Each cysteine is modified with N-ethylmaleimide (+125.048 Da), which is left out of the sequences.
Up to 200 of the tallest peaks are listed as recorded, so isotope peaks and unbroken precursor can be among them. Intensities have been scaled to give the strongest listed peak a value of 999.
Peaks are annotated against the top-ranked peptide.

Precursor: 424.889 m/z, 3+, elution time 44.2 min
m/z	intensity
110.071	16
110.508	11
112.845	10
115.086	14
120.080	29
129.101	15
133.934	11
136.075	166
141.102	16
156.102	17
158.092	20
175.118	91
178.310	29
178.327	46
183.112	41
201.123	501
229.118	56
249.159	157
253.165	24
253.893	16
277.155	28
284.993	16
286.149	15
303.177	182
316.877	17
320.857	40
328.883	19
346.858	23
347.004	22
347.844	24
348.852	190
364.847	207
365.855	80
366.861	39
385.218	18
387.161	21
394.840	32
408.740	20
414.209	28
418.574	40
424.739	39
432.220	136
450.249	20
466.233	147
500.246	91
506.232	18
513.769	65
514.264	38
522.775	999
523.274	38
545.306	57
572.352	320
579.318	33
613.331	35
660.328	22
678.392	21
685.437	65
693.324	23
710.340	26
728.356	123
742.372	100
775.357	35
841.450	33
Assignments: y1 175.118, y2 303.177, y3 432.220, y4 545.306, y5 660.328, y6 775.357, y7++ 466.233, y8++ 522.775, y8+++ 348.852, y9++ 579.318, b2 229.118, b5 613.331, b6 728.356, y1-NH3 158.092, y2-NH3 286.149, y3-H2O 414.209, y8-H2O++ 513.769, y8-NH3++ 514.264, b6-H2O 710.340, a2 201.123, int. IRD 385.218, int. RDD 387.161, int. IRDD 500.246, y8++ 13C 523.274
Suggested sequence: DLIRDDLEQR (confidence 0.99)
Molecular formula: C52H89N17O20; Monoisotopic mass: 1271.6470 Da; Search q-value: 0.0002; Precursor neutral mass: 1271.645 Da; Stretches of unproven order: none

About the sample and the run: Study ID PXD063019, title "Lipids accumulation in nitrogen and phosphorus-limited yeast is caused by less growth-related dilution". The study's record names Yarrowia lipolytica and Rhodotorula toruloides. Conditions of this sample: strain: IFO0880; material: cells; method: label-free data-dependent acquisition, Orbitrap Fusion Lumos. Enzymatic digestion was performed using trypsin. Fragmented by HCD.